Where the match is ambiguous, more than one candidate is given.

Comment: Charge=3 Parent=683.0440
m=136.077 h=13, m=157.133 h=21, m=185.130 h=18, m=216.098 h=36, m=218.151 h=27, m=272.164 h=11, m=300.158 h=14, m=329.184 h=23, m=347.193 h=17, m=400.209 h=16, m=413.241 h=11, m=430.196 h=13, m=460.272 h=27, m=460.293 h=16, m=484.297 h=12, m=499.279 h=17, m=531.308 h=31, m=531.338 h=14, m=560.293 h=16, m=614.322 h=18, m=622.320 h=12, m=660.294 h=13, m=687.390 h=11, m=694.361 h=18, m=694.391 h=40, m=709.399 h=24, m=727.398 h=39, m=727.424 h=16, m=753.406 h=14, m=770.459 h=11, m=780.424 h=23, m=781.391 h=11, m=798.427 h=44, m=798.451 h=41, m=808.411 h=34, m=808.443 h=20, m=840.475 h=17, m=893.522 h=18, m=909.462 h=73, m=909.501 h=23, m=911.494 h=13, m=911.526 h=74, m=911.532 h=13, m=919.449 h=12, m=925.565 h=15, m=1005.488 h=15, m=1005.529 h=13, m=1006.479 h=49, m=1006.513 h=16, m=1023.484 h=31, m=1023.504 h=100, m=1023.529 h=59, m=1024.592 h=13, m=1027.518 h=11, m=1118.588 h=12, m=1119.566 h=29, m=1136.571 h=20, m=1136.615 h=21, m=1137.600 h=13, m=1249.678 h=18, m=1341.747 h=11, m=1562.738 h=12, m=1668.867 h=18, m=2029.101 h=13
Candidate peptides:
1. ALSQVDLALINTNYALEAK - almost certain, 99%
Formula: C91H151N23O30
Theoretical neutral mass: 2046.0997 Da
Precursor error: +5.1 ppm
Explained intensity: 61%
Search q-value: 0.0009
Residues whose order the peaks leave open: A1-L2, Q4-V5, N13-Y14, A18-K19
Peak labels:
m=136.077 h=13 immonium Y, m=157.133 h=21 a2+, m=185.130 h=18 b2+, m=216.098 h=36 internal SQ, m=218.151 h=27 y2+, m=272.164 h=11 b3+, m=300.158 h=14 internal DLA, m=329.184 h=23 y3-H2O+, m=347.193 h=17 y3+, m=400.209 h=16 ?, m=413.241 h=11 internal DLAL, m=430.196 h=13 internal SQVD, m=460.272 h=27 y4+, m=460.293 h=16 ?, m=484.297 h=12 ?, m=499.279 h=17 b5+, m=531.308 h=31 y5+, m=531.338 h=14 ?, m=560.293 h=16 y10-NH3++, m=614.322 h=18 b6+, m=622.320 h=12 ?, m=660.294 h=13 ?, m=687.390 h=11 ?, m=694.361 h=18 ?, m=694.391 h=40 ?, m=709.399 h=24 b7-H2O+, m=727.398 h=39 b7+, m=727.424 h=16 ?, m=753.406 h=14 ?, m=770.459 h=11 ?, m=780.424 h=23 b8-H2O+, m=781.391 h=11 ?, m=798.427 h=44 b8+, m=798.451 h=41 ?, m=808.411 h=34 y7+, m=808.443 h=20 ?, m=840.475 h=17 ?, m=893.522 h=18 b9-H2O+, m=909.462 h=73 y8+, m=909.501 h=23 ?, m=911.494 h=13 ?, m=911.526 h=74 b9+, m=911.532 h=13 ?, m=919.449 h=12 ?, m=925.565 h=15 ?, m=1005.488 h=15 y9-H2O+, m=1005.529 h=13 ?, m=1006.479 h=49 y9-NH3+, m=1006.513 h=16 ?, m=1023.484 h=31 ?, m=1023.504 h=100 y9+, m=1023.529 h=59 ?, m=1024.592 h=13 b10+, m=1027.518 h=11 ?, m=1118.588 h=12 y10-H2O+, m=1119.566 h=29 y10-NH3+, m=1136.571 h=20 ?, m=1136.615 h=21 y10+, m=1137.600 h=13 ?, m=1249.678 h=18 y11+, m=1341.747 h=11 ?, m=1562.738 h=12 ?, m=1668.867 h=18 ?, m=2029.101 h=13 ?

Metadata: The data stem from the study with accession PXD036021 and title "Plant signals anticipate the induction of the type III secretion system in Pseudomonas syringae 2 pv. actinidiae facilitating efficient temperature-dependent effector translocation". The sample comes from Pseudomonas syringae. Protease: trypsin. Instrument: TripleTOF 5600.